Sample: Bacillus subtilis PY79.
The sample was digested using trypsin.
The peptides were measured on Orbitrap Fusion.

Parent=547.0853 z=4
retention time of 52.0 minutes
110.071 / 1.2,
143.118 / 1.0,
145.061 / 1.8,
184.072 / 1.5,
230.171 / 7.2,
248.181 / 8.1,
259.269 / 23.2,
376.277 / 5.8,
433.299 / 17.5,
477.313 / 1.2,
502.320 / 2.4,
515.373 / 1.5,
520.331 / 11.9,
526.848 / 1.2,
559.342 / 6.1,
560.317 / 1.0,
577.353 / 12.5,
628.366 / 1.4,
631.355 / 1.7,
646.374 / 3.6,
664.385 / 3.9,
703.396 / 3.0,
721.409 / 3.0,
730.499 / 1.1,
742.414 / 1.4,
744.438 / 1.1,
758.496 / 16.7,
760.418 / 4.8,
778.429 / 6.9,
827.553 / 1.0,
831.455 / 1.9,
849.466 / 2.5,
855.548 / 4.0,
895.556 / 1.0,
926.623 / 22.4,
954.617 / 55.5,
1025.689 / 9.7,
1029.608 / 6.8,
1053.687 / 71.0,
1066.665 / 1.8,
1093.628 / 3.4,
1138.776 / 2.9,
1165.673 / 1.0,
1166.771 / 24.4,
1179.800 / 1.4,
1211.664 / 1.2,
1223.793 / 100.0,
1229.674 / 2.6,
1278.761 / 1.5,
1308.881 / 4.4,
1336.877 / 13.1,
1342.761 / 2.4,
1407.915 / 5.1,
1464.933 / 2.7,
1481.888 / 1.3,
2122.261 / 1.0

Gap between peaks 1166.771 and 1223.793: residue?
The separation is 57.022, consistent with glycine (G) at residue mass 57.021.

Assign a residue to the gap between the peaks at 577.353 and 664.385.
The spacing comes out at 87.032. That corresponds to serine (S), residue mass 87.032.

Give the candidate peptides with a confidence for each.
  [+229.1629]-GK[+229.1629]NPVVIGIAGGSGSGK[+229.1629], 99%

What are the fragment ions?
[(145.061, "int(GS)"), (230.171, "cleaved tag"), (376.277, "y1"), (433.299, "y2"), (502.320, "y3-H2O"), (520.331, "y3"), (559.342, "y4-H2O"), (577.353, "y4"), (646.374, "y5-H2O"), (664.385, "y5"), (703.396, "y6-H2O"), (721.409, "y6"), (730.499, "a3"), (758.496, "b3"), (760.418, "y7-H2O"), (778.429, "y7"), (827.553, "a4"), (831.455, "y8-H2O"), (849.466, "y8"), (855.548, "b4"), (926.623, "a5"), (954.617, "b5"), (1025.689, "a6"), (1053.687, "b6"), (1138.776, "a7"), (1166.771, "b7"), (1223.793, "b8"), (1308.881, "a9"), (1336.877, "b9"), (1407.915, "b10"), (1464.933, "b11")]

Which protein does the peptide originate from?
Uridine kinase (udk, O32033), residues 2 to 18.

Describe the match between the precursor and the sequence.
The deviation from the calculated m/z of 547.0872 is -3.6 ppm.